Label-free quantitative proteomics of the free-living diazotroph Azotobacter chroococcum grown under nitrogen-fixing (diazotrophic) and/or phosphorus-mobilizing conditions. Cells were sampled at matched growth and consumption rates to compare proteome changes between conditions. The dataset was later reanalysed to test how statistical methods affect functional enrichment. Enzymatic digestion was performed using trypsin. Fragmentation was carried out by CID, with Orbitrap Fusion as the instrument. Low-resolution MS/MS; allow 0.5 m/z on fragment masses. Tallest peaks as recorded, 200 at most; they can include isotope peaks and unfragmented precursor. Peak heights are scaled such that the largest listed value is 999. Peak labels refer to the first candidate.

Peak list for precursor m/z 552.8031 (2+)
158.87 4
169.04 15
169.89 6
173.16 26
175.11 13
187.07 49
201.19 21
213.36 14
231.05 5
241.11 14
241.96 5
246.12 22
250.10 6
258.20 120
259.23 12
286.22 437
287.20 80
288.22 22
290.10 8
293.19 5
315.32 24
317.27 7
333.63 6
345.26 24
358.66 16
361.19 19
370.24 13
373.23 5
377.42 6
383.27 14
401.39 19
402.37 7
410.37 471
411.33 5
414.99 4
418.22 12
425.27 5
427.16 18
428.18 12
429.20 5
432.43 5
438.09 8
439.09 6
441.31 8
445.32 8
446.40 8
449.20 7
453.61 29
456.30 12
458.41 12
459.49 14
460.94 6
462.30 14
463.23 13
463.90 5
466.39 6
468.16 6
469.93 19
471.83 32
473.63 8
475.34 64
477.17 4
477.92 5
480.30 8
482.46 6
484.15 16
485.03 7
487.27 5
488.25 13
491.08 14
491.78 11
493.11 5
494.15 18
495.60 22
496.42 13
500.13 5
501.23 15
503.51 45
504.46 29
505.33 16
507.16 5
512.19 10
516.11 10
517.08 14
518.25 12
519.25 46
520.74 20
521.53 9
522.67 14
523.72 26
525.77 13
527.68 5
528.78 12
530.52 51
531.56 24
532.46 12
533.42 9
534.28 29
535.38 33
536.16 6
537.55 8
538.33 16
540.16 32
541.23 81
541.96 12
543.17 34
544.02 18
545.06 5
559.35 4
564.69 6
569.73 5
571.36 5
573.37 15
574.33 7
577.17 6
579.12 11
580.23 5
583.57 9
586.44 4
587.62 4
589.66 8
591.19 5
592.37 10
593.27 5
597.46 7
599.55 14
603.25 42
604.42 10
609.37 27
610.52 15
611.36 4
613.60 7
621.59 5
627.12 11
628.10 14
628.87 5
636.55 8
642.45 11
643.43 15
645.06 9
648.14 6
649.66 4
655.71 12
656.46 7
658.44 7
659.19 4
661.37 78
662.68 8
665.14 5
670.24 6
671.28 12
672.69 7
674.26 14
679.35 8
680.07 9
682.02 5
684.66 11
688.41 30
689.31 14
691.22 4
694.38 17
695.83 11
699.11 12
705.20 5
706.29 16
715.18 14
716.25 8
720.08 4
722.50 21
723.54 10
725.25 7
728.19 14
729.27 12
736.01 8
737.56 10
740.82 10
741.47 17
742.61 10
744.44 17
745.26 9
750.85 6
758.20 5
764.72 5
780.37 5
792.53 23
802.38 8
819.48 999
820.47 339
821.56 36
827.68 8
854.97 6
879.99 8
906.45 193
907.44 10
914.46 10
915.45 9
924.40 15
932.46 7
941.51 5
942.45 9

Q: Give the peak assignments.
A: a2 at 258.20 | b2 at 286.22 | y7++ at 410.37 | y8++ at 503.51 | y5 at 609.37 | y6 at 722.50 | y6 isotope at 723.54 | y7 at 819.48 | y7 isotope at 820.47

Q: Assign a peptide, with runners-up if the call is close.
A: VWPIFTGER
Posterior probability: 99%
Runners-up: n/a

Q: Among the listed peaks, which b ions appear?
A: b2.